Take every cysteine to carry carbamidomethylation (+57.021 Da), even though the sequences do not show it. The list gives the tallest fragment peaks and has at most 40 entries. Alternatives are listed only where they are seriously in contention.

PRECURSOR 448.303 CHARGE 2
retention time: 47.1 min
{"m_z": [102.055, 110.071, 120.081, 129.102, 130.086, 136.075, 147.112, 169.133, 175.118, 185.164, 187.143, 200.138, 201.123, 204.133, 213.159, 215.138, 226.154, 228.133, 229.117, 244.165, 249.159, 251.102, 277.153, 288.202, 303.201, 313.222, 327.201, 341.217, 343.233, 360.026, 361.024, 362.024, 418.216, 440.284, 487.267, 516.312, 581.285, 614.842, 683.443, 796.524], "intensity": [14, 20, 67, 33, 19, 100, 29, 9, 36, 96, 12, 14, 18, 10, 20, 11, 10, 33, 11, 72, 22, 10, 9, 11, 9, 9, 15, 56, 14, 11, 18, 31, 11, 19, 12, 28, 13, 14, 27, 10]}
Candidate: VINILVPK (confident, 99%)
PTMs: none | Calculated mass: 894.5902 Da | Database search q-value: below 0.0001 | Source protein: PAN2-PAN3 deadenylation complex catalytic subunit PAN2 (LOC116298623, A0A6P8I525)
Labelled peaks:
  129.102 y1-H2O
  130.086 y1-NH3
  147.112 y1
  185.164 a2
  213.159 b2
  226.154 y2-H2O
  244.165 y2
  327.201 b3
  341.217 internal INI
  343.233 y3
  440.284 b4
  683.443 y6
  796.524 y7

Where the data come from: Organism of origin: Actinia fragacea. Conditions of this sample: material: nematocysts; extract: SDT buffer protein extract, trypsin digest. Protein cleavage by trypsin. Data were collected on Q Exactive HF.